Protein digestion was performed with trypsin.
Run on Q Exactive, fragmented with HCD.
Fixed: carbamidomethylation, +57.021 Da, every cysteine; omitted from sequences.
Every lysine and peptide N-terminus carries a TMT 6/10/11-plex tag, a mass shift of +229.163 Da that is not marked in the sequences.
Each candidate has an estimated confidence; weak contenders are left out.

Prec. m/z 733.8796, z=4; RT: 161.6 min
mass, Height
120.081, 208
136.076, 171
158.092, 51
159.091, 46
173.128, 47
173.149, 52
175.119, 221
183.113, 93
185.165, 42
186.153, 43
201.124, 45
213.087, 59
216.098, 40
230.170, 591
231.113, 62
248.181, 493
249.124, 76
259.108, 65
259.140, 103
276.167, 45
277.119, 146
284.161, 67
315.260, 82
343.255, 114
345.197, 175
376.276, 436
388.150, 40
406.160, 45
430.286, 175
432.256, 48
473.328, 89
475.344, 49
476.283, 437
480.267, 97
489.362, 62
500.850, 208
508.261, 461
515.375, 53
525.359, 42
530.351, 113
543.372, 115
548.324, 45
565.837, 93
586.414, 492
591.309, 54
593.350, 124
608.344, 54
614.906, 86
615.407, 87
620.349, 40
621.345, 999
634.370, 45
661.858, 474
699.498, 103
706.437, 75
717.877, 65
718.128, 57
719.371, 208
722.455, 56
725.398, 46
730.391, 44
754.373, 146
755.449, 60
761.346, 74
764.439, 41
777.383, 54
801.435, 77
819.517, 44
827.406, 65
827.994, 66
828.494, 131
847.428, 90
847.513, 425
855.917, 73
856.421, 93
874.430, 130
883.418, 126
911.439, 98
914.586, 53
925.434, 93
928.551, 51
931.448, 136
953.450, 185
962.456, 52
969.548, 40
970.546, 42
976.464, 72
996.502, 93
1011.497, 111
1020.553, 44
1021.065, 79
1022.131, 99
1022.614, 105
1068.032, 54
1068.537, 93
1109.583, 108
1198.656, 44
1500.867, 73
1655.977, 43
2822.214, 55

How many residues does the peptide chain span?
It contains 23 residues.

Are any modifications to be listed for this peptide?
Yes. Modification entry: oxidation on M7.

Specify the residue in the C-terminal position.
Arginine, symbol R.

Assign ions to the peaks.
y1 +R = 175.12 | y2 +T = 276.17 | y4 +TV = 476.28 | y5 +D = 591.31 | y6 +Y = 754.37 | y7 +E = 883.42 | y8 +L = 996.50 | y9 +L = 1109.58 | y11 2+ +GR = 661.86 | y12 2+ +D = 719.37 | y14 2+ +TD = 827.41 | y15 2+ +G = 855.92 | b1 +D = 345.20 | b2 +Y = 508.26 | b3 +L = 621.35 | b5 +LL = 847.51 | y1-NH3 = 158.09 | y2-NH3 = 259.14 | y16-H2O 2+ = 911.44 | a2 = 480.27 | a3 = 593.35 | a5 = 819.52 | precursor-CH4SO 4+ = 717.88 | immonium Y = 136.08 | intact tag = 230.17 | precursor-CH4SO 4+ isotope = 718.13 | y15 2+ isotope = 856.42

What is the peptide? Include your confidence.
DYLLLVM[Oxidation]EGTDDGRLLEYDTVTR - 90%
Probable co-eluting peptide: ISIPDVDLDLKGPK [z=3] - y1 = 376.28 | b2 = 430.29 | y2 = 473.33 | y3 = 530.35 | b3 = 543.37 | b5 = 755.45 | b7 = 969.55